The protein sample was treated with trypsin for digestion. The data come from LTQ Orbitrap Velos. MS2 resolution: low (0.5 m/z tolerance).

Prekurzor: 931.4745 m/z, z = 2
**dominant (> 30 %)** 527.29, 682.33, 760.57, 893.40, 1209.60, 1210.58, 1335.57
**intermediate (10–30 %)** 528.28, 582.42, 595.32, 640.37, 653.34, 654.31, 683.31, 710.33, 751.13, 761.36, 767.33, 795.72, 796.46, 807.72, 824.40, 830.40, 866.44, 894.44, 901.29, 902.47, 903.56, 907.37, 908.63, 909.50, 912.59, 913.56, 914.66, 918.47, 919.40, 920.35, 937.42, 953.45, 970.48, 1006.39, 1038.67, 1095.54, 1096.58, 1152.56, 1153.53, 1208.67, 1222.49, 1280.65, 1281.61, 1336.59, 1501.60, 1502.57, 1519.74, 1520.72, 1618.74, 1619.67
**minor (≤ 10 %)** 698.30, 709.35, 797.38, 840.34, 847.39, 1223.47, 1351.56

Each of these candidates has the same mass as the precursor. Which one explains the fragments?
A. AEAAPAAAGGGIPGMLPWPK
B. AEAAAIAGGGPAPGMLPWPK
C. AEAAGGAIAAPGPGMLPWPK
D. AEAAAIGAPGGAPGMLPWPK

Candidate A.

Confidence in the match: probable
Labelled peaks:
527.29 y4
528.28 y4 isotope
640.37 y5
653.34 b8
654.31 b8 isotope
682.33 a9
710.33 b9
760.57 y16++
767.33 b10
824.40 b11
907.37 y8-H2O
919.40 b12-H2O
920.35 b12-H2O isotope
937.42 b12
1038.67 y9
1095.54 y10
1096.58 y10 isotope
1152.56 y11
1153.53 y11 isotope
1209.60 y12
1210.58 y12 isotope
1222.49 b15
1223.47 b15 isotope
1280.65 y13
1281.61 y13 isotope
1335.57 b16
1336.59 b16 isotope
1351.56 y14
1519.74 y16
1520.72 y16 isotope
1618.74 b18
1619.67 b18 isotope